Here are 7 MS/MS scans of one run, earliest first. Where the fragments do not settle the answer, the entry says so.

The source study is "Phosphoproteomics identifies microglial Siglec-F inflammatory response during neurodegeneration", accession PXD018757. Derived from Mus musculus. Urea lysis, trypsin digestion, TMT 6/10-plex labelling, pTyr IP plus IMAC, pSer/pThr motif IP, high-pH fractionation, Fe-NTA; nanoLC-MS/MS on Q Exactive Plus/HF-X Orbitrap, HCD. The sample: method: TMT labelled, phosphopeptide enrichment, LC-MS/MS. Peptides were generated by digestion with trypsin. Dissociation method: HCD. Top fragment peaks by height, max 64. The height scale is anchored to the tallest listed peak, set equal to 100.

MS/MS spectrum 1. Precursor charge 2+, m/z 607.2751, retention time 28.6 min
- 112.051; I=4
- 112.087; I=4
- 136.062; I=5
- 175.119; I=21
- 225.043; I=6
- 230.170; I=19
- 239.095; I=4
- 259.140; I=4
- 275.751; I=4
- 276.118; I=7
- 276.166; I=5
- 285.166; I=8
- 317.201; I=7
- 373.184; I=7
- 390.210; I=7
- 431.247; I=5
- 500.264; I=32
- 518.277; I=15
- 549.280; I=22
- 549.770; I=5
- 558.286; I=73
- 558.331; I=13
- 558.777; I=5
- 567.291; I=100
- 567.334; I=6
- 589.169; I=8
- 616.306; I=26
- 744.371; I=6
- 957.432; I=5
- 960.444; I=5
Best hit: (+229.16)-SNS(+79.97)PENTR (confident)
Modified residues: a TMT 6/10/11-plex tag on the N-terminus and phosphorylation on S3
Explained intensity: 48%
Cleavages seen: 6 of 7
Precursor neutral mass: 1212.536 Da
Interpreted peaks:
R-NH3 immonium: 112.087
y1: 175.119
cleaved tag: 230.170
y2-NH3: 259.140
y2: 276.166
b1: 317.201
y3-NH3: 373.184
y3: 390.210
b2: 431.247
b3-H3PO4: 500.264
precursor-H3PO4++: 558.286
y5: 616.306

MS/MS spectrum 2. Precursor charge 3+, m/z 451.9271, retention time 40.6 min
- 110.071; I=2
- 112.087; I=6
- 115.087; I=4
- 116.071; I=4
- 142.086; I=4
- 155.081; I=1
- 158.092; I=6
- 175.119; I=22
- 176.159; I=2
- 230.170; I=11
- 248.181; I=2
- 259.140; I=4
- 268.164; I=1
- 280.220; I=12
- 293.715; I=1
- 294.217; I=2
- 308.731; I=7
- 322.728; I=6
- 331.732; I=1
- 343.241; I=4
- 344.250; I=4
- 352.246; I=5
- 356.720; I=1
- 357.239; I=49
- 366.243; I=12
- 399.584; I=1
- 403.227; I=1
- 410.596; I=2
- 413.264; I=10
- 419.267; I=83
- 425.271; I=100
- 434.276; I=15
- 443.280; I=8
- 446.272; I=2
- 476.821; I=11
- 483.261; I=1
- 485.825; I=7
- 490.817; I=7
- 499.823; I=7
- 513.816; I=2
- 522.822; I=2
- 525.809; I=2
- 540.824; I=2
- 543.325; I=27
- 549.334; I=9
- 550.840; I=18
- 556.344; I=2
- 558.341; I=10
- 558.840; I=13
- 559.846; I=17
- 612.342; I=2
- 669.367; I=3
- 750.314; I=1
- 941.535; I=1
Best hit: (+229.16)-K(+229.16)GS(+79.97)PGLTR (confident)
Modified residues: a TMT 6/10/11-plex tag on the N-terminus, a TMT 6/10/11-plex tag on K1 and phosphorylation on S3
Explained intensity: 46%
Cleavages seen: 6 of 7
Precursor neutral mass: 1352.759 Da
Interpreted peaks:
R-NH3 immonium: 112.087
int. PG: 155.081
y1-NH3: 158.092
y1: 175.119
cleaved tag: 230.170
y2-NH3: 259.140
int. PGL: 268.164
b1++: 294.217
b2++: 322.728
b3-H3PO4++: 357.239
precursor-H3PO4+++: 419.267
b5-H3PO4++: 434.276
y4: 446.272
b5++: 483.261
b6-H3PO4++: 490.817
y5: 543.325
y6-H3PO4: 612.342
y7-H3PO4: 669.367
y7-NH3: 750.314

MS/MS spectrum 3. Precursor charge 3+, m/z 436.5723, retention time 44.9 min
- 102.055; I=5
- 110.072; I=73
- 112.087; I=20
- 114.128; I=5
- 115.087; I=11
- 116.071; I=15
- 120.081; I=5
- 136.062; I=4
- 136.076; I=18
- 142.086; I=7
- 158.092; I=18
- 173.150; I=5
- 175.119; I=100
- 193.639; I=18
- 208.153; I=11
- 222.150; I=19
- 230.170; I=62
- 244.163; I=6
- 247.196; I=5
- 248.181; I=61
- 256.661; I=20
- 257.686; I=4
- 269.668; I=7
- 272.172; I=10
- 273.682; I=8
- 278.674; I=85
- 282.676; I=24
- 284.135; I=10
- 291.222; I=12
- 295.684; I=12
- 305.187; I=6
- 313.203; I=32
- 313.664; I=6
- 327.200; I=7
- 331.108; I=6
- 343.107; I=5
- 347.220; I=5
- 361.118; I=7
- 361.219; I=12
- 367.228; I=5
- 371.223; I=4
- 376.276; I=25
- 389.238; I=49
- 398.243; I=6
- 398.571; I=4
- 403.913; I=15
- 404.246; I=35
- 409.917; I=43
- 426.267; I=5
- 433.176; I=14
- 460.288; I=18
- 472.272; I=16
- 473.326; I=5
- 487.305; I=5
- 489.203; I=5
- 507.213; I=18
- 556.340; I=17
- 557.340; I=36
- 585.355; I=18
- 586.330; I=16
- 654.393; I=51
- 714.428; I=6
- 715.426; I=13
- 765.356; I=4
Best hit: (+229.16)-RTS(+79.97)PPVSVR (probable)
Modified residues: a TMT 6/10/11-plex tag on the N-terminus and phosphorylation on S3
Explained intensity: 39%
Cleavages seen: 7 of 8
Precursor neutral mass: 1306.695 Da
Interpreted peaks:
R-NH3 immonium: 112.087
y1-NH3: 158.092
y1: 175.119
b1++: 193.639
cleaved tag: 230.170
b2++: 244.163
b3-H3PO4++: 278.674
b4-H3PO4++: 327.200
y3: 361.219
precursor-H3PO4+++: 403.913
y4: 460.288
b3-H3PO4: 556.340
y5: 557.340
y6: 654.393

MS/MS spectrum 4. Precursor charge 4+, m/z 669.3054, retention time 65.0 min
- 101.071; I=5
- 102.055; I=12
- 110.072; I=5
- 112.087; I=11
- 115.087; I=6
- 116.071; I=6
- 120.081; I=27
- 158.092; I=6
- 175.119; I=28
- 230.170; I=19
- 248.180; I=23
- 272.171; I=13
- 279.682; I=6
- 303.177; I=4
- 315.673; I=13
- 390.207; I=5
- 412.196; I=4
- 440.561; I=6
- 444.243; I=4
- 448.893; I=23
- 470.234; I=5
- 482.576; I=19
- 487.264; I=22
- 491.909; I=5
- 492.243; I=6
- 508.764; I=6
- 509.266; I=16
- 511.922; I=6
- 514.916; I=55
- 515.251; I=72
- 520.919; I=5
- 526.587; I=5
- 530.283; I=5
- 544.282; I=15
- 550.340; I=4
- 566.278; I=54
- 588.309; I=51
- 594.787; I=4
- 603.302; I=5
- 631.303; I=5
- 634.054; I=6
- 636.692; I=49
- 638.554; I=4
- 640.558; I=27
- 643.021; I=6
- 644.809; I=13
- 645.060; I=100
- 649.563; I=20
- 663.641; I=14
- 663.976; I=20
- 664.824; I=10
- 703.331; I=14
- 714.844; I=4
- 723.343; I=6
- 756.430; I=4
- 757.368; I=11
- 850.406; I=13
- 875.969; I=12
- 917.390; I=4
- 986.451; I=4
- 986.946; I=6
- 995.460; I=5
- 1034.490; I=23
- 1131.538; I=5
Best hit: (+229.16)-ERDSGLEDGRES(+79.97)PSFDTPSQR (confident)
Modified residues: a TMT 6/10/11-plex tag on the N-terminus and phosphorylation on S12
Explained intensity: 41%
Cleavages seen: 15 of 20
Precursor neutral mass: 2673.192 Da
Interpreted peaks:
Q immonium: 101.071
E immonium: 102.055
R-NH3 immonium: 112.087
F immonium: 120.081
y1-NH3: 158.092
y1: 175.119
cleaved tag: 230.170
y2: 303.177
b3++: 315.673
y3: 390.207
b6++: 444.243
b10+++: 448.893
y4-NH3: 470.234
y4: 487.264
b11+++: 491.909
b11+++ isotope: 492.243
b7++: 508.764
b8++: 566.278
y5: 588.309
b9++: 594.787
precursor-H3PO4++++: 644.809
y6: 703.331
y13-H3PO4++: 723.343
b5-NH3: 757.368
y7: 850.406
y9: 1034.490
b8: 1131.538

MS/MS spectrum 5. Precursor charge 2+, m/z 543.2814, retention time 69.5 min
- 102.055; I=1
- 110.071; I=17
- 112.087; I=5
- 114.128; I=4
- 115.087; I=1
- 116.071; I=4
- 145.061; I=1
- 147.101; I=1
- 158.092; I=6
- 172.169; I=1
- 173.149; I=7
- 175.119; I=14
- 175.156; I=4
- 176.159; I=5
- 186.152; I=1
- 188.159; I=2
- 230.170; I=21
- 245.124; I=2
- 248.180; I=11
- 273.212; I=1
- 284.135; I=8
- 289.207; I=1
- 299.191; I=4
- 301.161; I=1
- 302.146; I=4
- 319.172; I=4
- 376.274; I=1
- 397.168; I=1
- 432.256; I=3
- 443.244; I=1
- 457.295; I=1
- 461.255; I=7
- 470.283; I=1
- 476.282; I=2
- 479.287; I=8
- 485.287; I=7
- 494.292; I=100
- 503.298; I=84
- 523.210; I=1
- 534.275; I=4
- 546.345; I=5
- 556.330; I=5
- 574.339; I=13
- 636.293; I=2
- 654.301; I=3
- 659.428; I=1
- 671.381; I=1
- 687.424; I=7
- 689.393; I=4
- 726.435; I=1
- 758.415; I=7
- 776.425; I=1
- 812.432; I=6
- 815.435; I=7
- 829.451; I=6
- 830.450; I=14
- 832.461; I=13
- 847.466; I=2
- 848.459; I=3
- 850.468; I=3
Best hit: (+229.16)-S(+79.97)GSIIGSR (confident)
Modified residues: a TMT 6/10/11-plex tag on the N-terminus and phosphorylation on S1
Explained intensity: 40%
Cleavages seen: 4 of 7
Precursor neutral mass: 1084.548 Da
Interpreted peaks:
R-NH3 immonium: 112.087
y1-NH3: 158.092
y1: 175.119
cleaved tag: 230.170
y2-NH3: 245.124
y3-H2O: 301.161
y3-NH3: 302.146
y3: 319.172
b1: 397.168
y4: 432.256
b3-H3PO4: 443.244
precursor-H3PO4++: 494.292
b3-H2O: 523.210
precursor-H2O++: 534.275
b4-H3PO4: 556.330
b4-H2O: 636.293
b4: 654.301
y7-H2O: 671.381
y7: 689.393
b6-H3PO4: 726.435

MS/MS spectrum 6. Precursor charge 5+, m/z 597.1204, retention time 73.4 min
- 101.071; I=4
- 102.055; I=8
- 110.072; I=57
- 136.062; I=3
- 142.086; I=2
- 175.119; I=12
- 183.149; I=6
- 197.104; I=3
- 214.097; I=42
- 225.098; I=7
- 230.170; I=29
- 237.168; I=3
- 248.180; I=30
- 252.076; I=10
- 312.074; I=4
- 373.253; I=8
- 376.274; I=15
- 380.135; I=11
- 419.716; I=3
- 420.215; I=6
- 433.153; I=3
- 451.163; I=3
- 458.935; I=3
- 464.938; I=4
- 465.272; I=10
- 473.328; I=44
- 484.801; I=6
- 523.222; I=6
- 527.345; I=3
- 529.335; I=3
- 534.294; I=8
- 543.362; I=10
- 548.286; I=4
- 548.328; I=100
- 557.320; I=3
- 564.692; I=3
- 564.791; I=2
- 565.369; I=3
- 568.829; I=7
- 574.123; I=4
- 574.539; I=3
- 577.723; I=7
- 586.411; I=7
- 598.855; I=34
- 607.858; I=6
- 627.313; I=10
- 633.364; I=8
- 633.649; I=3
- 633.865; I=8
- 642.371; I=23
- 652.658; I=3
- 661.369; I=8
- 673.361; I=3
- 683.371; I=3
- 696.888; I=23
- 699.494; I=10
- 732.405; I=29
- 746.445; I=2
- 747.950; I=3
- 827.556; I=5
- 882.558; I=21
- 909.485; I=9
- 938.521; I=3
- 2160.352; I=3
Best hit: (+229.16)-GTK(+229.16)PGS(+79.97)LDSHAAGQPLPRPSVSQR (likely) / (+229.16)-GTK(+229.16)PGSLDS(+79.97)HAAGQPLPRPSVSQR (unlikely) / (+229.16)-GT(+79.97)K(+229.16)PGSLDSHAAGQPLPRPSVSQR (unlikely)
Too few site-determining ions to place the modification firmly.
Precursor neutral mass: 2980.566 Da
Interpreted peaks (top candidate):
Q immonium: 101.071
H immonium: 110.072
y1: 175.119
cleaved tag: 230.170
b3++: 373.253
b6-H3PO4++: 484.801
y15+++: 534.294
y10++: 568.829
b8-H3PO4++: 598.855
b9-H3PO4++: 642.371
y12++: 661.369
y6: 673.361
y13++: 696.888
y14++: 732.405
y8-NH3: 909.485

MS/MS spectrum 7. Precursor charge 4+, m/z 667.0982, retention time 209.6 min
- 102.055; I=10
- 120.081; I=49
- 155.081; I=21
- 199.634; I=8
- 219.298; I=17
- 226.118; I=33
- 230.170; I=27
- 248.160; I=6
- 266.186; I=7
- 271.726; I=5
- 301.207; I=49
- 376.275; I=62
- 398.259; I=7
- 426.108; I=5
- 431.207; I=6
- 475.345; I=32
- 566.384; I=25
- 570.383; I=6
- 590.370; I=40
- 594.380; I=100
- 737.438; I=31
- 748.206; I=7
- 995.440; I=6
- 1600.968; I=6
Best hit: (+229.16)-APPVPGAVS(+79.97)GGSGEVDELFDVK(+229.16) (possible) / (+229.16)-APPVPGAVSGGS(+79.97)GEVDELFDVK(+229.16) (possible)
Too few site-determining ions to place the modification firmly.
Precursor neutral mass: 2664.364 Da
Interpreted peaks (top candidate):
E immonium: 102.055
F immonium: 120.081
int. PG: 155.081
int. PGA: 226.118
cleaved tag: 230.170
b1: 301.207
y1: 376.275
b2: 398.259
y2: 475.345
a4: 566.384
y3: 590.370
b4: 594.380
y4: 737.438